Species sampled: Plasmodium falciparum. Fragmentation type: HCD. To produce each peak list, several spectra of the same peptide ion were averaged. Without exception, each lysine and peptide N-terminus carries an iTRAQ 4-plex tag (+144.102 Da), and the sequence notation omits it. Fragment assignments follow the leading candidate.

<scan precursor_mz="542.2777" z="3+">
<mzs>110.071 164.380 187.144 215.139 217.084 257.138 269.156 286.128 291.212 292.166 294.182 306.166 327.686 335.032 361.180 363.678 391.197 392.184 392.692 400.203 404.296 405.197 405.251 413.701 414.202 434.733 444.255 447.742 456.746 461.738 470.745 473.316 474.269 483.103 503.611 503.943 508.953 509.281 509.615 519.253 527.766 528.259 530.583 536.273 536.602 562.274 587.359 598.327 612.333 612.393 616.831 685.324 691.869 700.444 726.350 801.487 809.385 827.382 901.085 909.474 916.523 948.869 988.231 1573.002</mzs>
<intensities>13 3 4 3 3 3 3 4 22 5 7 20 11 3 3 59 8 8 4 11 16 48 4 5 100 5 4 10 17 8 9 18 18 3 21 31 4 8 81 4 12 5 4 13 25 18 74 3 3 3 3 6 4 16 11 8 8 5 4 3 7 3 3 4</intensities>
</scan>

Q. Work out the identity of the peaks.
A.
- y1 +K, 291.212
- y2 +L, 404.296
- y4 +NS[Phospho], 685.324
- b2 +ES, 361.180
- b3 +I, 474.269
- b4(2+) +H, 306.166
- b5 +D, 726.350
- b5(2+), 363.678
- b6 +T, 827.382
- b6(2+), 414.202
- b7(2+) +I, 470.745
- b8(2+) +N, 527.766
- y3-H3PO4, 473.316
- y4-H3PO4, 587.359
- y4-H3PO4(2+), 294.182
- y5-H3PO4, 700.444
- y5-NH3(2+), 391.197
- y6-H3PO4, 801.487
- y7-H3PO4, 916.523
- b6-H2O, 809.385
- b6-H2O(2+), 405.197
- b7-H2O(2+), 461.738
- b8-NH3(2+), 519.253
- b9-H3PO4(2+), 562.274
- parent-H3PO4(3+), 509.615
- parent-H2O(3+), 536.273
- parent-NH3(3+), 536.602
- int. TI-CO, 187.144
- int. TI, 215.139
- int. DT, 217.084
- imm. H, 110.071
- b8(2+)+i, 528.259

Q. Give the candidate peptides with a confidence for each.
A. ESIHDTINS[Phospho]LK
Confidence: 99%